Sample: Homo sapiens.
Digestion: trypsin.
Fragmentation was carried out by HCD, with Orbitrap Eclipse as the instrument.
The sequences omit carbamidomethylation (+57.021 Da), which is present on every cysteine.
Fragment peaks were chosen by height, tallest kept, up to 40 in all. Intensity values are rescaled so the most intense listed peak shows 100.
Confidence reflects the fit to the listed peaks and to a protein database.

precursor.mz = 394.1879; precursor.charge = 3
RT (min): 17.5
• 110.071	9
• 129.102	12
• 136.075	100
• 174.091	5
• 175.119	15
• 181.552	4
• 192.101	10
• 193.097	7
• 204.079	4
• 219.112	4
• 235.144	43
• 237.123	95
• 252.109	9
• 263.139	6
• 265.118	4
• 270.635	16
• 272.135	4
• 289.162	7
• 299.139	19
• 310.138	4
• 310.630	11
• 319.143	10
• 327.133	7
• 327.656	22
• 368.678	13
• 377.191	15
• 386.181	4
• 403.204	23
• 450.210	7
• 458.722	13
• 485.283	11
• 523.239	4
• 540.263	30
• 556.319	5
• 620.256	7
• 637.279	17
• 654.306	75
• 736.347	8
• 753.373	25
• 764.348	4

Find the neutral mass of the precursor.
From (m/z − 1.00728) × 3 we get 1179.542 Da.

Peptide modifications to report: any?
No modifications to list.

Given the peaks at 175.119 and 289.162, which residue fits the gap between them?
The gap equals 114.043 and corresponds to asparagine (N), which has a residue mass of 114.043.

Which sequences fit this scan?
TYYVNHNNR
Confidence in the match: almost certain, 99%
Other possibilities: -

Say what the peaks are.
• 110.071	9 [Imm-H]
• 129.102	12 [?]
• 136.075	100 [Imm-Y]
• 174.091	5 [?]
• 175.119	15 [y1+]
• 181.552	4 [?]
• 192.101	10 [?]
• 193.097	7 [?]
• 204.079	4 [?]
• 219.112	4 [?]
• 235.144	43 [internal-YV-CO]
• 237.123	95 [a2+]
• 252.109	9 [internal-NH]
• 263.139	6 [internal-YV]
• 265.118	4 [b2+]
• 270.635	16 [y4++]
• 272.135	4 [y2-NH3+]
• 289.162	7 [y2+]
• 299.139	19 [internal-YY-CO]
• 310.138	4 [?]
• 310.630	11 [?]
• 319.143	10 [y5-NH3++]
• 327.133	7 [internal-YY]
• 327.656	22 [y5++]
• 368.678	13 [y6-NH3++]
• 377.191	15 [y6++]
• 386.181	4 [y3-NH3+]
• 403.204	23 [y3+]
• 450.210	7 [y7-NH3++]
• 458.722	13 [y7++]
• 485.283	11 [?]
• 523.239	4 [y4-NH3+]
• 540.263	30 [y4+]
• 556.319	5 [?]
• 620.256	7 [?]
• 637.279	17 [y5-NH3+]
• 654.306	75 [y5+]
• 736.347	8 [y6-NH3+]
• 753.373	25 [y6+]
• 764.348	4 [?]